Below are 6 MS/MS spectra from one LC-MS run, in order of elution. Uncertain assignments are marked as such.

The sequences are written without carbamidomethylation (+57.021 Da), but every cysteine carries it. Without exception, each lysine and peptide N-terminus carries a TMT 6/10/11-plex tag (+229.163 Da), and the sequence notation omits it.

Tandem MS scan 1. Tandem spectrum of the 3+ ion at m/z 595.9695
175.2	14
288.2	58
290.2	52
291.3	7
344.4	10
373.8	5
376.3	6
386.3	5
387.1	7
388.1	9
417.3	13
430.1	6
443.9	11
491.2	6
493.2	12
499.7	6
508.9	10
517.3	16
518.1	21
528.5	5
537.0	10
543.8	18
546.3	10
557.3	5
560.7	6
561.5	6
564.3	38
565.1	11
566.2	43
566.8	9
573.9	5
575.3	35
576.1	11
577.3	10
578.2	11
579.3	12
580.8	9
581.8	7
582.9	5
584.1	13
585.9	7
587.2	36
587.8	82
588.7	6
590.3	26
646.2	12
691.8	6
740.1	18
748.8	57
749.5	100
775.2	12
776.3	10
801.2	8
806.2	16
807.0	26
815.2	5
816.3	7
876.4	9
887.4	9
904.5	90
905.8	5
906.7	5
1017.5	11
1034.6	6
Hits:
1) REEELVSHTADDR [tentative]
Observed mass: 1784.887 Da
Peak identities:
175.2	y_1
290.2	y_2
801.2	y_7
386.3	b_1
443.9	b_5²⁺
493.2	b_6²⁺
537.0	b_7²⁺
748.8	b_11²⁺
806.2	b_12²⁺
388.1	y_3-NH3
740.1	b_11-H2O²⁺
590.3	p-H2O³⁺

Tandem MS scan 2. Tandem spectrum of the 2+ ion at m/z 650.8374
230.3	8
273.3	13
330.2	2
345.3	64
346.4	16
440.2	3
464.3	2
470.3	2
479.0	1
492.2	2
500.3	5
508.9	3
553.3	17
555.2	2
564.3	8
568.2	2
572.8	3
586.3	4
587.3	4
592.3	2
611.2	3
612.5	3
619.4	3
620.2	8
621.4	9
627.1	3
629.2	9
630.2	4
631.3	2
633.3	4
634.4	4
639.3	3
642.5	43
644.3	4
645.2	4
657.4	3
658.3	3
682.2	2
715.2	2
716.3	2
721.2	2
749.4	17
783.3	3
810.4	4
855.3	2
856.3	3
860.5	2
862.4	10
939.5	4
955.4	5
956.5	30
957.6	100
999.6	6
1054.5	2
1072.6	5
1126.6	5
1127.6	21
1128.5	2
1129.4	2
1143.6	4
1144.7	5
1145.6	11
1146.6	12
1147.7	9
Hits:
1) DPGSAPTVGDR [tentative]
Observed mass: 1299.660 Da
Peak identities:
644.3	y_6
956.5	y_10
345.3	b_1
586.3	b_4
657.4	b_5
855.3	b_7
1126.6	b_10
939.5	y_10-NH3
639.3	b_5-H2O

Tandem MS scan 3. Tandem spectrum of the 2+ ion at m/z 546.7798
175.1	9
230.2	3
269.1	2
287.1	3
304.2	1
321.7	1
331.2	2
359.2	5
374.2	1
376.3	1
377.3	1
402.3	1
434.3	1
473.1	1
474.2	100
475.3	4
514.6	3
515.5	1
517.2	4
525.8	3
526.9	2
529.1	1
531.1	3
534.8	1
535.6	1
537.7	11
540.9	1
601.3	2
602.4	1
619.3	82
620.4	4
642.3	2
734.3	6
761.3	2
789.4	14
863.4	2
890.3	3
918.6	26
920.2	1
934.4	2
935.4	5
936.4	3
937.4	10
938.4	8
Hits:
1) EDAPFER [fair]
Observed mass: 1091.545 Da
Peak identities:
175.1	y_1
619.3	y_5
734.3	y_6
359.2	b_1
474.2	b_2
642.3	b_4
789.4	b_5
918.6	b_6
287.1	y_2-NH3
601.3	y_5-H2O
517.2	a_3
761.3	a_5
890.3	a_6
537.7	p-H2O²⁺
475.3	b_2 isotope
602.4	y_5-H2O isotope
620.4	y_5 isotope

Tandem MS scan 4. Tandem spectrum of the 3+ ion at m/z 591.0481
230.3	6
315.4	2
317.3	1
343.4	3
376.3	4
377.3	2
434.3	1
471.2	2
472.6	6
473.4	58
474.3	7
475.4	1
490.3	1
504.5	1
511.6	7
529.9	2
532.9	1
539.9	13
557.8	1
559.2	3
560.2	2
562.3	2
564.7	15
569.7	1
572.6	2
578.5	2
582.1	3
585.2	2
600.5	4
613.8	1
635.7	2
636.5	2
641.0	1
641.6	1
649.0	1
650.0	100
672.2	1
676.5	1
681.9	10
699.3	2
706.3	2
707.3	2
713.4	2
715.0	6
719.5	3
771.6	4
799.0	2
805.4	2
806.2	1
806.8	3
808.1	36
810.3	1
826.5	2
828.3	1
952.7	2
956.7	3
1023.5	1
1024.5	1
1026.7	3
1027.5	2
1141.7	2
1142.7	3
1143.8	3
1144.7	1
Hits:
1) LQELLKDPK [fair]
Observed mass: 1770.122 Da
Peak identities:
376.3	y_1
473.4	y_2
715.0	y_8²⁺
343.4	b_1
600.5	b_3
650.0	b_7²⁺
585.2	p-H2O³⁺
474.3	y_2 isotope

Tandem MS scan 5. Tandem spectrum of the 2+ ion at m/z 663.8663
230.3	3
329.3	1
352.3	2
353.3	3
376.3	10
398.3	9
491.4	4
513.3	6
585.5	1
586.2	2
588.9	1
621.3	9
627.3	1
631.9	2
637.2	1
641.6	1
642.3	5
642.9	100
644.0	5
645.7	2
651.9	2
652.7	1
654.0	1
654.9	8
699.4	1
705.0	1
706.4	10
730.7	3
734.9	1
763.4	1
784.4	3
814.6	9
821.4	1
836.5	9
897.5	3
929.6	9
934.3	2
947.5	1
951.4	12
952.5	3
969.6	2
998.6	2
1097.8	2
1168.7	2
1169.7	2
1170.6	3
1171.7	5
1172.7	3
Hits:
1) YLDYLPTGR [fair]
Observed mass: 1325.718 Da
Peak identities:
706.4	y_6
621.3	b_3
784.4	b_4
897.5	b_5
654.9	p-H2O²⁺

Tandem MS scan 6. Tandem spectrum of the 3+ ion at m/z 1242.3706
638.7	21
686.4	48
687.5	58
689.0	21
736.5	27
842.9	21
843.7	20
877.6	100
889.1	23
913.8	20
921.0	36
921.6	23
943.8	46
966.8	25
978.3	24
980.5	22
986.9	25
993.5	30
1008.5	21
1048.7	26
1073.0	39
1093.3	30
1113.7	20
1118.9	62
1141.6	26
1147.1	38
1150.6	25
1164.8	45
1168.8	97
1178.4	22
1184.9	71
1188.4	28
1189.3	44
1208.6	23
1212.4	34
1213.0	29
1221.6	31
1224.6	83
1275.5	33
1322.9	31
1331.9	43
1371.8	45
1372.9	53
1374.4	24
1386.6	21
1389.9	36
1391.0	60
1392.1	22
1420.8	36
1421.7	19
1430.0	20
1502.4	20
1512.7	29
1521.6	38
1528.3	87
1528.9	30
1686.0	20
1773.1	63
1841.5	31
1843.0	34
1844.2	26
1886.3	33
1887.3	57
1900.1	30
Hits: no peptide assigned
Observed mass: 3724.090 Da

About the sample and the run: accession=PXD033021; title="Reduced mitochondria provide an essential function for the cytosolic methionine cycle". Material from Paratrimastix pyriformis was analysed. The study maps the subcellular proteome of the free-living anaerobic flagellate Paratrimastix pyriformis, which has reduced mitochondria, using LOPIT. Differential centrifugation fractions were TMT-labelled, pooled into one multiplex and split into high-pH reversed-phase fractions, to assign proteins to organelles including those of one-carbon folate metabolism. Sample details: material: cells; tmt channels: differential centrifugation subcellular fractions (LOPIT). The enzyme used for digestion was trypsin. Instrument used: Orbitrap Fusion. Fragmentation used: CID. The fragment scans are low resolution (about ±0.5 m/z).